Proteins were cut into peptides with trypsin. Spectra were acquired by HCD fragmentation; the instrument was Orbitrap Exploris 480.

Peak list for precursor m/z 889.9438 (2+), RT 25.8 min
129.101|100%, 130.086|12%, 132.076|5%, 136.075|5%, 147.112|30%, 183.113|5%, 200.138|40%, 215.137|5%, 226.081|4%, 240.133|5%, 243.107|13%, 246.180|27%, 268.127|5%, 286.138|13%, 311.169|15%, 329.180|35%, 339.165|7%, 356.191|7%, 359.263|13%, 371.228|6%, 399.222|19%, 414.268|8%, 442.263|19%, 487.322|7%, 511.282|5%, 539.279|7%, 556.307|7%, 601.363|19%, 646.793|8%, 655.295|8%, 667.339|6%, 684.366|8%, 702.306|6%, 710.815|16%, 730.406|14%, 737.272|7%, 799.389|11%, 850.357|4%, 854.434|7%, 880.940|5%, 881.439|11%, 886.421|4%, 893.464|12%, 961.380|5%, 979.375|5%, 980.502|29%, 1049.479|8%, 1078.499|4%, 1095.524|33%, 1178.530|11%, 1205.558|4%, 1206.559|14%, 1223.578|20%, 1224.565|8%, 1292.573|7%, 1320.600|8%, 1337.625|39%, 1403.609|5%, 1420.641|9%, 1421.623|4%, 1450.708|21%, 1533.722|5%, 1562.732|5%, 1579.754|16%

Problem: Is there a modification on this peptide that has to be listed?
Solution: No, there is none to report.

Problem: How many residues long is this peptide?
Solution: 15 residues in total.

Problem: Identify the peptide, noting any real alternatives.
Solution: AKELNQDSYENQLVK, probability 99%

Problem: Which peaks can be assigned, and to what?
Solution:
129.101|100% y1-H2O, 130.086|12% y1-NH3, 132.076|5% ?, 136.075|5% imm(Y), 147.112|30% y1, 183.113|5% b2-NH3, 200.138|40% b2, 215.137|5% ?, 226.081|4% ?, 240.133|5% ?, 243.107|13% int(NQ), 246.180|27% y2, 268.127|5% ?, 286.138|13% ?, 311.169|15% b3-H2O, 329.180|35% b3, 339.165|7% ?, 356.191|7% int(LNQ), 359.263|13% y3, 371.228|6% int(KEL), 399.222|19% ?, 414.268|8% a4, 442.263|19% b4, 487.322|7% y4, 511.282|5% ?, 539.279|7% b5-NH3, 556.307|7% b5, 601.363|19% y5, 646.793|8% b11^2, 655.295|8% ?, 667.339|6% b6-NH3, 684.366|8% b6, 702.306|6% b12-NH3^2, 710.815|16% b12^2, 730.406|14% y6, 737.272|7% ?, 799.389|11% b7, 850.357|4% ?, 854.434|7% y14^2, 880.940|5% p-H2O^2, 881.439|11% p-NH3^2, 886.421|4% b8, 893.464|12% y7, 961.380|5% ?, 979.375|5% ?, 980.502|29% y8, 1049.479|8% b9, 1078.499|4% y9-NH3, 1095.524|33% y9, 1178.530|11% b10, 1205.558|4% y10-H2O, 1206.559|14% y10-NH3, 1223.578|20% y10, 1224.565|8% ?, 1292.573|7% b11, 1320.600|8% y11-NH3, 1337.625|39% y11, 1403.609|5% b12-NH3, 1420.641|9% b12, 1421.623|4% ?, 1450.708|21% y12, 1533.722|5% b13, 1562.732|5% y13-NH3, 1579.754|16% y13

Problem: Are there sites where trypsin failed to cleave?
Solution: The sequence shows 1: after K2.

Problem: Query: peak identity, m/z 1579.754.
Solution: The peak at m/z 1579.754 is the ion y13, which here means the last 13 residues (ELNQDSYENQLVK), charge 1+.

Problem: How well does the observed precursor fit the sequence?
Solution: Referenced to the computed m/z of 889.9496, the error is -6.5 ppm.